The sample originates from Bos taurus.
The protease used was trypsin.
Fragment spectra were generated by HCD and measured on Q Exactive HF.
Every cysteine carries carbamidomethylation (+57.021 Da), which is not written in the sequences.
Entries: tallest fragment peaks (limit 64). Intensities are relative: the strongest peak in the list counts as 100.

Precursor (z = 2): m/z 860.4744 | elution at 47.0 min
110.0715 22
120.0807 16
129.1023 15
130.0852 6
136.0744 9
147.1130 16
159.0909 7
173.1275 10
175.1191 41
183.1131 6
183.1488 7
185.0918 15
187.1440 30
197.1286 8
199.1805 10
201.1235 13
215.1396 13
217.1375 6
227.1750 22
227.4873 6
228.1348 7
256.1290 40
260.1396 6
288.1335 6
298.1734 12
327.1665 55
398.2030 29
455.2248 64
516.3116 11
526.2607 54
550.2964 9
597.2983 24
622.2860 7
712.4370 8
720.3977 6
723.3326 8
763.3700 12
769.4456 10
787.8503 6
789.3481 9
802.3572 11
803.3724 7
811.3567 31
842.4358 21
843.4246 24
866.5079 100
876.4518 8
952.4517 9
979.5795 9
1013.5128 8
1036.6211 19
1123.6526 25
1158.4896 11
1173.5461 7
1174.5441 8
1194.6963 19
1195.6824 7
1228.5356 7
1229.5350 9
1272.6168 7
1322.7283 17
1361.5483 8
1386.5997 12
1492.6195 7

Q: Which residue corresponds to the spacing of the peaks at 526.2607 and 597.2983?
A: The gap is 71.0376, which matches alanine (A), residue mass 71.0371.

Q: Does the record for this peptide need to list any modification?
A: Yes. To report: acetylation on the N-terminus.

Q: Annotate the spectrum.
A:
- y1, 147.11
- y5, 516.31
- y7, 712.44
- y8, 769.45
- y9, 866.51
- y10, 979.58
- y11, 1036.62
- y12, 1123.65
- y13, 1194.70
- y15, 1322.73
- b2, 185.09
- b3, 256.13
- b4, 327.17
- b5, 398.20
- b6, 455.22
- b7, 526.26
- b8, 597.30
- y1-H2O, 129.10
- y1-NH3, 130.09
- b10-H2O, 723.33
- a3, 228.13
- int PV, 197.13
- int PGPVAQ, 550.30

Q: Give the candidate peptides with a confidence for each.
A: (+42.01)-AAAAAGAASGLPGPVAQGLK, probability 0.99

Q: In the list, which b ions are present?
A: b2, b3, b4, b5, b6, b7 and b8.

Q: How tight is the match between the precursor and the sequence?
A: Theoretical m/z = 860.4730, thus error = +1.6 ppm.

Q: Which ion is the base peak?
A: The ion at m/z 866.5079 is y9, corresponding to the last 9 residues (PGPVAQGLK), charge 1+.

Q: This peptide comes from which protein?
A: Importin 9 (IPO9, G5E567), residues 2 to 21.